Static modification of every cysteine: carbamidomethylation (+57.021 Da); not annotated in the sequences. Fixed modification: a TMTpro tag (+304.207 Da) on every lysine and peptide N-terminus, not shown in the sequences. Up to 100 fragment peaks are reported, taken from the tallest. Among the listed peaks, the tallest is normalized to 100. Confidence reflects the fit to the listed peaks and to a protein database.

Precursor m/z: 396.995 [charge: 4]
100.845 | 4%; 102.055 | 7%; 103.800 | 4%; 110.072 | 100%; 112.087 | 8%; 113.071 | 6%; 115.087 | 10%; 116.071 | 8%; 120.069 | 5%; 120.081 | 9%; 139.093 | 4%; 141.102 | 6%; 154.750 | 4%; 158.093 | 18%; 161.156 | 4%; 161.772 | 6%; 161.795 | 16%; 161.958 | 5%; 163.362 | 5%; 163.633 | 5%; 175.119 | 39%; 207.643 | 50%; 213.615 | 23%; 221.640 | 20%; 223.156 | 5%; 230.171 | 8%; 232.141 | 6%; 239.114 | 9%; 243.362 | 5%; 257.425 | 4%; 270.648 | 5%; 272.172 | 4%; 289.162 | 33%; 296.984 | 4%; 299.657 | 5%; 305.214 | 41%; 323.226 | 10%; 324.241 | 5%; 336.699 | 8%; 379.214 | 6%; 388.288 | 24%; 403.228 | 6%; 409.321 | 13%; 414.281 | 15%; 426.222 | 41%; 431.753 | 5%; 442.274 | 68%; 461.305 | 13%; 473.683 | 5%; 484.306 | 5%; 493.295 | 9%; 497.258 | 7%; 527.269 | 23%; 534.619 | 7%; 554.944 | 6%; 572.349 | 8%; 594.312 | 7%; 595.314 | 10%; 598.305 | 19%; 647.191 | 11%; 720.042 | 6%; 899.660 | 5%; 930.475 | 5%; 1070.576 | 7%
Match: HLKATHGGR
Match confidence: 0.99
PTMs: only the fixed ones | Monoisotopic mass: 1583.9505 Da | Matched intensity: 56% | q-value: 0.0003 | Protein: Adenine phosphoribosyltransferase (APRT, P07741) | Protein positions: 49-57 | Protein's organism: Homo sapiens | Measured neutral mass: 1583.951 Da | Stretches of unproven order: L2-K3
Labelled peaks:
110.072	immonium H
112.087	immonium R-NH3
158.093	y1-NH3
175.119	y1
213.615	y4^2
221.640	b1^2
232.141	y2
239.114	internal-TH
289.162	y3
299.657	y6^2
305.214	tag ion
414.281	a1
426.222	y4
442.274	b1
527.269	y5
572.349	y8^2
598.305	y6

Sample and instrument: The sample was sourced from Homo sapiens. Sample details: strain: PC3; fraction: 18. The peptides come from proteins digested with trypsin. The instrument was Q Exactive, and the fragmentation method was HCD.